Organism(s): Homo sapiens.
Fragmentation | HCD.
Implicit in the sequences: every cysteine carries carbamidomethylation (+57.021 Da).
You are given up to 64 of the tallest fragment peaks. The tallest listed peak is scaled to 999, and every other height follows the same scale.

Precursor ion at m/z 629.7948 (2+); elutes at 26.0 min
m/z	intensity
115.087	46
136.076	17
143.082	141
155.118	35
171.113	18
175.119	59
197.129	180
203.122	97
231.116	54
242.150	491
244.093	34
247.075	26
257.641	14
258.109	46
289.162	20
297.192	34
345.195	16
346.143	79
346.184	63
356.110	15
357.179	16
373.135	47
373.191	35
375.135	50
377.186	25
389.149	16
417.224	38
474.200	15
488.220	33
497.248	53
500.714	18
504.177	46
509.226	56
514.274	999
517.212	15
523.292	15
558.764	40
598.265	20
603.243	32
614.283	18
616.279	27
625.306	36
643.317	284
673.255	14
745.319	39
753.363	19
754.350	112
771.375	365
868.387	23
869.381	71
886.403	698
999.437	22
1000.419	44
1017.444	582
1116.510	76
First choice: (+43.01)-VVMDQEPAGNR (confidence 99%)
PTMs: carbamylation on the N-terminus; Cleavages seen: 10 of 10; Neutral mass: 1257.575 Da; Residues the ladder does not order: none
Matched peaks: 115.087 a1; 143.082 b1; 175.119 y1; 203.122 internal VM-CO; 231.116 internal VM; 242.150 b2; 244.093 internal DQ; 247.075 internal MD; 257.641 y5 2+; 258.109 internal QE; 289.162 y2; 345.195 a3; 346.143 internal VMD; 346.184 y3; 373.135 internal DQE; 373.191 b3; 375.135 internal MDQ; 377.186 y7-H2O 2+; 417.224 y4; 474.200 internal VMDQ; 488.220 b4; 497.248 y5-NH3; 500.714 y9-NH3 2+; 504.177 internal MDQE; 509.226 y9 2+; 514.274 y5; 558.764 y10 2+; 598.265 b5-H2O; 616.279 b5; 625.306 y6-H2O; 643.317 y6; 745.319 b6; 753.363 y7-H2O; 754.350 y7-NH3; 771.375 y7; 868.387 y8-H2O; 869.381 y8-NH3; 886.403 y8; 999.437 y9-H2O; 1000.419 y9-NH3; 1017.444 y9; 1116.510 y10